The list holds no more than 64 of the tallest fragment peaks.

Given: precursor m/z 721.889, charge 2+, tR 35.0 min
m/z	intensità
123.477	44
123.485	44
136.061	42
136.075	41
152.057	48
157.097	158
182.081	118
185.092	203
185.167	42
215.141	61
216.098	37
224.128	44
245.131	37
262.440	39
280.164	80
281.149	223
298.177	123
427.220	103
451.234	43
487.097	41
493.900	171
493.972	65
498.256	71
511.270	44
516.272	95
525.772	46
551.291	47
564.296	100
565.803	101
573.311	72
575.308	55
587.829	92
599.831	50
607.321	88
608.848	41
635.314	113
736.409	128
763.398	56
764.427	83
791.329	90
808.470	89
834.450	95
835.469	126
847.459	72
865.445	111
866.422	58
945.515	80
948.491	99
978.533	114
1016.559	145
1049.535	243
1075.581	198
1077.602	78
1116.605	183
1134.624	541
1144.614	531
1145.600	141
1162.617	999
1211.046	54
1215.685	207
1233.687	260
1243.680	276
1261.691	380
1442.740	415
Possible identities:
- SPLEAHKANTLVY (confidence 99%)
PTMs: none
Monoisotopic mass: 1441.7565 Da
Matched intensity: 60%
Precursor neutral mass: 1441.763 Da
Order not shown by the fragments: S1-P2, K7-A8
Fragment annotation: 136.075 [imm Y]; 157.097 [a2]; 182.081 [y1]; 185.092 [b2]; 215.141 [int TL]; 216.098 [int NT]; 280.164 [b3-H2O]; 281.149 [y2]; 298.177 [b3]; 427.220 [b4]; 451.234 [int LEAH]; 498.256 [b5]; 516.272 [b10-H2O++]; 564.296 [y10-H2O++]; 607.321 [a6]; 635.314 [b6]; 834.450 [b8]; 945.515 [y8]; 948.491 [b9]; 1016.559 [y9]; 1049.535 [b10]; 1134.624 [a11]; 1144.614 [b11-H2O]; 1145.600 [y10]; 1162.617 [b11]; 1243.680 [b12-H2O]; 1261.691 [b12]

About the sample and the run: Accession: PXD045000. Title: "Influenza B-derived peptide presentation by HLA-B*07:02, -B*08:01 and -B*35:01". The specimen is from Homo sapiens. Recorded for this sample: strain: C1R.B*35:01; material: B-lymphoblastoid cells; genotype: transfected with HLA-B*35:01; treatment: uninfected; extract: HLA class I peptides immunopurified with W6/32 antibody; fraction: pool 6. Was there a digestion step? No, the peptides were measured without protease treatment. Source instrument: Q Exactive.